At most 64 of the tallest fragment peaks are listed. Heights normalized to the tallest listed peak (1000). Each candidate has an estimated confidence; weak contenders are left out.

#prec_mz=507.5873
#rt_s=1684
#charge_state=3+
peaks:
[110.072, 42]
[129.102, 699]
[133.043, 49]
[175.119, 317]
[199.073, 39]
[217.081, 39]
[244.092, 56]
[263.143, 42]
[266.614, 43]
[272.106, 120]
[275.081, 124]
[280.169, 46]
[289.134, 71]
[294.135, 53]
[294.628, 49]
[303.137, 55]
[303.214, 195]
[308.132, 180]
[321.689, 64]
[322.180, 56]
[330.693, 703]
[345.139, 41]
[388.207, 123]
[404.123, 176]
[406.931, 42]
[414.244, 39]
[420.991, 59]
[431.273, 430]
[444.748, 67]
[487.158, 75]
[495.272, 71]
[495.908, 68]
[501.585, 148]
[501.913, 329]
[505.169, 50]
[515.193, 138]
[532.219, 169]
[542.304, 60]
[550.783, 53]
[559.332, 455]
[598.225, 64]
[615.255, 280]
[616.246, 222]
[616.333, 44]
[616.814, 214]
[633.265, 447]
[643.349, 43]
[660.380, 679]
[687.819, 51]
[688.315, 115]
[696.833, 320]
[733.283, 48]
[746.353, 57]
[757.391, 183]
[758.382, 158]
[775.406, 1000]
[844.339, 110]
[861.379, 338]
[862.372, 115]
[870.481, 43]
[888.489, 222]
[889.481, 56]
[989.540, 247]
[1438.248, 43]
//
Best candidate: KC[+57.0215]NETLDTQQKR (almost certain)
Modifications: carbamidomethylation on C2
Chemical formula: C60H105N21O23S
Monoisotopic mass: 1519.7413 Da
Error: -0.8 ppm
Explained intensity: 84%
Bonds covered: 10 of 11
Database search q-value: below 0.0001
Fragment matches: 775.406 is y6 | 330.693 is y5++ | 660.380 is y5 | 559.332 is y4 | 633.265 is b5 | 431.273 is y3 | 861.379 is b7 | 501.913 is parent-NH3+++ | 696.833 is y11++ | 175.119 is y1 | 615.255 is b5-H2O | 989.540 is y8 | 888.489 is y7 | 616.246 is b5-NH3 | 616.814 is y10++ | 303.214 is y2 | 757.391 is y6-H2O | 308.132 is b5-H2O++ | 404.123 is internal C[+57.0215]NE | 532.219 is b4 | 758.382 is y6-NH3 | 501.585 is parent-H2O+++ | 515.193 is b4-NH3 | 275.081 is internal C[+57.0215]N | 388.207 is y6++ | 272.106 is b2-NH3 | 688.315 is y11-NH3++ | 289.134 is b2 | 495.272 is y8++ | 444.748 is y7++ | 321.689 is y5-H2O++ | 542.304 is y4-NH3 | 746.353 is b6 | 244.092 is internal NE | 322.180 is y5-NH3++ | 550.783 is y9-H2O++ | 687.819 is y11-H2O++ | 505.169 is internal C[+57.0215]NET | 133.043 is Imm-C(cam) | 280.169 is y4++ | 643.349 is y5-NH3 | 870.481 is y7-H2O | 266.614 is b4++ | 345.139 is internal NET | 199.073 is internal DT-H2O | 414.244 is y3-NH3 | 217.081 is internal DT

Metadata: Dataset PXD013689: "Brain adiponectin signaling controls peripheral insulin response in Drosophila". Source organism: Drosophila melanogaster. Recorded for this sample: material: whole larvae lysate; extract: anti-Myc immunoprecipitation. The protease here was trypsin. The data come from Q Exactive.